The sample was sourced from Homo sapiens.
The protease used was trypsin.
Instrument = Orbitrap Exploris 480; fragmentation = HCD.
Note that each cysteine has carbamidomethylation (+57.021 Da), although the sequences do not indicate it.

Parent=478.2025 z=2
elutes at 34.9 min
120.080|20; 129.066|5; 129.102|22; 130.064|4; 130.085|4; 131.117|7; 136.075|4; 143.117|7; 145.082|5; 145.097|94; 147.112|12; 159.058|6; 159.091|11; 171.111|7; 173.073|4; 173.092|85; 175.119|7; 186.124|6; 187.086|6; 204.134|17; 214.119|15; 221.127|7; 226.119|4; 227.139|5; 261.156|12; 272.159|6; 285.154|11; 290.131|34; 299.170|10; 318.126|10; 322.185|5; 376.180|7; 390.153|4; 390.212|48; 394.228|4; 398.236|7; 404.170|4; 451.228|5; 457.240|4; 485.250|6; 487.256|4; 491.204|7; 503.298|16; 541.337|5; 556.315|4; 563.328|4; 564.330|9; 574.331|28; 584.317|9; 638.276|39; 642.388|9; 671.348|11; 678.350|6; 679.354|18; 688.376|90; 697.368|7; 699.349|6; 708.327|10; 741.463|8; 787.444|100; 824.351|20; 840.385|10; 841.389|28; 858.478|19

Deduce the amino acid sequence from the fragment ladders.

Neutral precursor mass: 954.390 Da, from m/z 478.2025 at charge 2+.

y series from the C-terminal end, starting value H2O + H+ (19.018):
y1 147.112: +128.094 = K
y2 261.156: +114.044 = N
y3 376.180: +115.024 = D
y4 491.204: +115.024 = D
y5 638.276: +147.072 = F
y6 824.351: +186.075 = W
Delta mass, final y ion to intact peptide (MH+): 131.05 = M

Peptide: MWFDDNK | calculated mass: 954.391 Da.

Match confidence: almost certain
Annotation: Imm-F 120.080; y1-18 129.102; y1-17 130.085; y1 147.112; Imm-W 159.091; y2 261.156; a2 290.131; b2 318.126; y3 376.180; y6-17^2 404.170; y4 491.204; y5 638.276; y6 824.351